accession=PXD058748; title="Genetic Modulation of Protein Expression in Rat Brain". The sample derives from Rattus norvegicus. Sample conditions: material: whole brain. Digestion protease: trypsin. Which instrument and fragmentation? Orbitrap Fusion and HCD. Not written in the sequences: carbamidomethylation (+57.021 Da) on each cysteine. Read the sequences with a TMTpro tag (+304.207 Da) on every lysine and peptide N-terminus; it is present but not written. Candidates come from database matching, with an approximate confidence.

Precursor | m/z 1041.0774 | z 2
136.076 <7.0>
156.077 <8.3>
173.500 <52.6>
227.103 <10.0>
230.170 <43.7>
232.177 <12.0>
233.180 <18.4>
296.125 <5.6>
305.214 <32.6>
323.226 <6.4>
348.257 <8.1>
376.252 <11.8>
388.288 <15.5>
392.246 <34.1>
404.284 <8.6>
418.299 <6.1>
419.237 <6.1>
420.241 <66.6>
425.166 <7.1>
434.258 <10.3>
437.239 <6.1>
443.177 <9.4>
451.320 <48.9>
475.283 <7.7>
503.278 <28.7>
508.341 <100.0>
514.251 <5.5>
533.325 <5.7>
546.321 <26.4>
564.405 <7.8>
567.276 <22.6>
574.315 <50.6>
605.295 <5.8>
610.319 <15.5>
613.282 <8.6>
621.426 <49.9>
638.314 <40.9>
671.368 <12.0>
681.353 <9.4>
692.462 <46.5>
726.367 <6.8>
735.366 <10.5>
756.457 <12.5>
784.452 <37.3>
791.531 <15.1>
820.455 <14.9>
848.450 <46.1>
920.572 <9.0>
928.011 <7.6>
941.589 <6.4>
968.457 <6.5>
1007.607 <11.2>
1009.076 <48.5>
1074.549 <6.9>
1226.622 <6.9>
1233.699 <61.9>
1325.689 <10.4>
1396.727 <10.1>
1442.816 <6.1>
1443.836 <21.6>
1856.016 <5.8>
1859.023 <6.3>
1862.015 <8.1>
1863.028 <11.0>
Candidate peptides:
- DM(ox)APLPESEVALGK, 0.99
Calculated mass: 2080.1371 Da
Precursor mass error: +1.5 ppm
Intensity explained: 71%
Backbone bonds with an ion: 12 of 13
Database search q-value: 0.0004
Source protein: Microtubule-associated protein 4 (Map4, Q5M7W5)
Neutral mass: 2080.140 Da
Residues whose order the peaks leave open: P6-E7
Peak assignments:
- 508.341: y2
- 420.241: b1
- 1233.699: y9
- 574.315: b3-CH4SO
- 621.426: y3
- 451.320: y1
- 1009.076: precursor-CH4SO++
- 692.462: y4
- 848.450: b5
- 638.314: b3
- 784.452: b5-CH4SO
- 392.246: a1
- 305.214: tag ion
- 503.278: b2-CH4SO
- 567.276: b2
- 1443.836: y11
- 610.319: a3
- 791.531: y5
- 820.455: a5
- 671.368: b4-CH4SO
- 1007.607: y7
- 735.366: b4
- 1325.689: b10-CH4SO
- 1396.727: b11-CH4SO
- 227.103: PE internal
- 443.177: PESE internal
- 920.572: y6
- 613.282: PESEVA internal
- 1226.622: b9-CH4SO
- 1074.549: b7
- 437.239: PLPE internal